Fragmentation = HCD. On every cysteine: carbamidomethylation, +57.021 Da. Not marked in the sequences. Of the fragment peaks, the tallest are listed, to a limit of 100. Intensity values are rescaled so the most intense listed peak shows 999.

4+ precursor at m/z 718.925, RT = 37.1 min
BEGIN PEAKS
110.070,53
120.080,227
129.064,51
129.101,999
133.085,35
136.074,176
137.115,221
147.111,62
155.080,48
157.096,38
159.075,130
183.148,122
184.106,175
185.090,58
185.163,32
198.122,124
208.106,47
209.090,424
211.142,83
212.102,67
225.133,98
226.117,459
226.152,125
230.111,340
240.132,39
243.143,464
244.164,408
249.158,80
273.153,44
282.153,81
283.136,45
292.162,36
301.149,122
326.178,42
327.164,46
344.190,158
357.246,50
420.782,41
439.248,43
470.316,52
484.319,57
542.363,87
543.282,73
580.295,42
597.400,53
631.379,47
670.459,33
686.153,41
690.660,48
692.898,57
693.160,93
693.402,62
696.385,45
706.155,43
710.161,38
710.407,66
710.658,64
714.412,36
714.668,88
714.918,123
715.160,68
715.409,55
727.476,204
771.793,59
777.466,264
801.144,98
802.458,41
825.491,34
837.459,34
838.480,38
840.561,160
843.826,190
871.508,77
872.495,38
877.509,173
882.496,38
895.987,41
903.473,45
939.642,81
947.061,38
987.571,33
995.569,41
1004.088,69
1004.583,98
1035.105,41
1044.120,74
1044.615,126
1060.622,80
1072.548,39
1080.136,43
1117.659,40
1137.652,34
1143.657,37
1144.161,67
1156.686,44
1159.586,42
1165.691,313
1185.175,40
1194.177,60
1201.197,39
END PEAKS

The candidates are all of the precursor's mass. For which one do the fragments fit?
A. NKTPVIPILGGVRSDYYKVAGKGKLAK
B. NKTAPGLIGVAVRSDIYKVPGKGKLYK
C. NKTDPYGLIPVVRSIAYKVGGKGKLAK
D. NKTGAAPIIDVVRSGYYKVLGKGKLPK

D fits best. The b and y ion matches total 5 for A, 6 for B, 6 for C and 22 for D.

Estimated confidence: 99%
Assignments:
129.101  y1-H2O
243.143  b2
226.117  b2-NH3
244.164  y2
230.111  internal TGA
1165.691  y21 2+
777.466  y21 3+
727.476  y7
843.826  y24 3+
136.074  immonium Y
877.509  y25 3+
840.561  y8
344.190  b3
159.075  internal TG
226.152  y2-H2O
714.918  precursor-NH3 4+ M+1
183.148  internal PI-CO
301.149  internal TGAA
1004.583  y18 2+ M+1
225.133  b2-H2O
801.144  y22 3+
714.668  precursor-NH3 4+
542.363  y5
211.142  internal PI
1060.622  y19 2+
543.282  b6
1004.088  y18 2+
212.102  internal TGA-H2O
147.111  y1
470.316  y9 2+
129.064  internal GA
357.246  y3
631.379  y17 3+
327.164  b3-NH3
903.473  b17 2+
1156.686  y21-H2O 2+
439.248  internal PIID
326.178  b3-H2O
420.782  y8 2+
995.569  y18-NH3 2+
240.132  internal AAP
1201.197  y22 2+
292.162  internal YK
714.412  precursor-H2O 4+
670.459  y6